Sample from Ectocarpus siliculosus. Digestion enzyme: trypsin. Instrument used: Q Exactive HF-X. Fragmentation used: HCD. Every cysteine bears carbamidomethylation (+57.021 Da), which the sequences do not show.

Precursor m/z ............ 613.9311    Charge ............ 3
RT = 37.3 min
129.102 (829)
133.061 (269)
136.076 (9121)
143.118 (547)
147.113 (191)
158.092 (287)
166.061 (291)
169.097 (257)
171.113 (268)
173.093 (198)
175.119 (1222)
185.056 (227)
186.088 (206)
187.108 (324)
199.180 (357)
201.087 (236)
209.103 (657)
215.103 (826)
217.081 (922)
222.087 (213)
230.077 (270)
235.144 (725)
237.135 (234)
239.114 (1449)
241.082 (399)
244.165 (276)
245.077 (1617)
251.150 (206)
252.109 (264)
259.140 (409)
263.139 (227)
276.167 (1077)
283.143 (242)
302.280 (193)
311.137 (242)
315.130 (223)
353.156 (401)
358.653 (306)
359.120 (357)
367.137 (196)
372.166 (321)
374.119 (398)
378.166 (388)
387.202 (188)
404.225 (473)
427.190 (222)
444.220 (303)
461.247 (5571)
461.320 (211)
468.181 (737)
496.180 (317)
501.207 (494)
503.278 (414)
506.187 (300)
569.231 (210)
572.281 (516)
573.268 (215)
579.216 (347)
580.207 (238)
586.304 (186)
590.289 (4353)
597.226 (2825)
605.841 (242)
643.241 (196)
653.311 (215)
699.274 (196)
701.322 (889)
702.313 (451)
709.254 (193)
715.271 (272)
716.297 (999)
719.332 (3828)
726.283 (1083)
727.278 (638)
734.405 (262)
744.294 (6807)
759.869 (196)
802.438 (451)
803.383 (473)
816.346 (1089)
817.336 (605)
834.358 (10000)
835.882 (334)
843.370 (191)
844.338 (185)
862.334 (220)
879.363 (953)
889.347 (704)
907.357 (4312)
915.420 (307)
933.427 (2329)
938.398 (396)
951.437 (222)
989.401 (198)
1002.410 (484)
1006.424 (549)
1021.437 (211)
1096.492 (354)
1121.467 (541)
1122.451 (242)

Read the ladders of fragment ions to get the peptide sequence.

Precursor m/z 613.9311 at 3+ works out to 1838.771 Da neutral mass.

Beginning at water plus a proton (19.018), read the y ions from the C-terminus:
y1 175.119: +156.101 = R
y2 276.167: +101.048 = T
y3 404.225: +128.058 = Q
y4 461.247: +57.022 = G
y5 590.289: +129.042 = E
y6 719.332: +129.043 = E
y7 834.358: +115.026 = D
y8 933.427: +99.069 = V
y9 1096.492: +163.065 = Y
Interval from the last y ion to the full peptide (MH+): 743.29 = a gap that this step does not resolve

b-ion series, N-terminus onward, starting at 1.007 (a proton):
b2 239.114: +238.107 = maybe H + T; order not shown
b3 353.156: +114.042 = N
b4 468.181: +115.025 = D
b5 597.226: +129.045 = E
b6 744.294: +147.068 = F
b7 907.357: +163.063 = Y
b8 1006.424: +99.067 = V

Reading, N- to C-terminus: [gap 238.107]NDEFYVDEEGQTR (unresolved stretches are given as masses).

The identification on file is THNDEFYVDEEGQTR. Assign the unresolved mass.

238.107 = TH (calculated 238.107)
Total: 1838.771 Da calculated, 1838.771 Da from the precursor.

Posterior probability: 0.99
Interpreted peaks:
mz,ion
834.36,y7
136.08,imm(Y)
744.29,b6
461.25,y4
590.29,y5
907.36,b7
719.33,y6
597.23,b5
933.43,y8
245.08,internal-DE
239.11,b2
175.12,y1
816.35,y7-18
726.28,b6-18
276.17,y2
716.30,a6
879.36,a7
217.08,internal-DE-28
701.32,y6-18
215.10,internal-VD
468.18,b4
235.14,internal-YV-28
889.35,b7-18
817.34,y7-17
1006.42,b8
572.28,y5-18
404.23,y3
259.14,y2-17
353.16,b3
374.12,internal-DEE
378.17,internal-YVD
359.12,internal-NDE
1096.49,y9
579.22,b5-18
187.11,internal-VD-28
496.18,internal-HNDE
915.42,y8-18
444.22,y4-17
506.19,internal-NDEF
158.09,y1-17
230.08,internal-ND
252.11,internal-HN
283.14,internal-FY-28
311.14,internal-FY
263.14,internal-YV
315.13,internal-EGQ
573.27,y5-17
569.23,a5
186.09,internal-GQ
989.40,b8-17
367.14,internal-HND
387.20,y3-17